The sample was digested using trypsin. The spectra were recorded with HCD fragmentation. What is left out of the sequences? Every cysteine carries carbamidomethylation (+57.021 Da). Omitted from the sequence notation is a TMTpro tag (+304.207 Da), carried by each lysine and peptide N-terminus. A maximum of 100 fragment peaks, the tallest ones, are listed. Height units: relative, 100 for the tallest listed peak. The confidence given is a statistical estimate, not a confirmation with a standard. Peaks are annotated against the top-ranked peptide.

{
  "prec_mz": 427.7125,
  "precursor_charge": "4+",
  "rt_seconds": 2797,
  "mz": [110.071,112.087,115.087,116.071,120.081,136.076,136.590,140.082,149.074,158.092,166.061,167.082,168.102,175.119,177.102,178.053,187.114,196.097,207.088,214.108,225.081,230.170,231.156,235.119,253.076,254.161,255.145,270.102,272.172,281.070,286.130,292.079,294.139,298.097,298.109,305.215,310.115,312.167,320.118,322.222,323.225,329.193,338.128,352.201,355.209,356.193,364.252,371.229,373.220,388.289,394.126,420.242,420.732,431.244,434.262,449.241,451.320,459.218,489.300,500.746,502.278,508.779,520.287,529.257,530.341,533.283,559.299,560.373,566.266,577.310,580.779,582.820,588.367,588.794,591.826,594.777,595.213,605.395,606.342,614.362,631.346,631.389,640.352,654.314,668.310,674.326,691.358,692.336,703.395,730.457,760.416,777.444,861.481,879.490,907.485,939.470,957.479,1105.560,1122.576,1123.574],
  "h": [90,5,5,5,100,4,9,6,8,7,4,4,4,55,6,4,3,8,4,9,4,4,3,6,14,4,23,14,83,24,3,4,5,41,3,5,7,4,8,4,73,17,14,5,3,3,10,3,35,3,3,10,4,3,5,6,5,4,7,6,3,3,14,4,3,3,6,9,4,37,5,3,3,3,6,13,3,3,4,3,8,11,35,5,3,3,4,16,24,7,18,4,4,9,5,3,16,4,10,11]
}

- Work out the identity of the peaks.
  175.119: y(1)
272.172: y(2)
136.590: y(2)(2+)
373.220: y(3)
187.114: y(3)(2+)
520.287: y(4)
577.310: y(5)
692.336: y(6)
459.218: b(5)(2+)
566.266: b(7)(2+)
594.777: b(8)(2+)
668.310: b(9)(2+)
158.092: y(1)-NH3
254.161: y(2)-H2O
255.145: y(2)-NH3
355.209: y(3)-H2O
356.193: y(3)-NH3
502.278: y(4)-H2O
559.299: y(5)-H2O
674.326: y(6)-H2O
957.479: y(9)-H2O
235.119: internal HP
270.102: internal CH-CO
298.097: internal CH
110.071: immonium H
112.087: immonium R-NH3
120.081: immonium F
305.215: cleaved tag

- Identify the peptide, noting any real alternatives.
    MCHPSVDGFTPR [0.99]

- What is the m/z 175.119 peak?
  Ion y(1) is the peak at m/z 175.119: the last residue (R), charge 1+.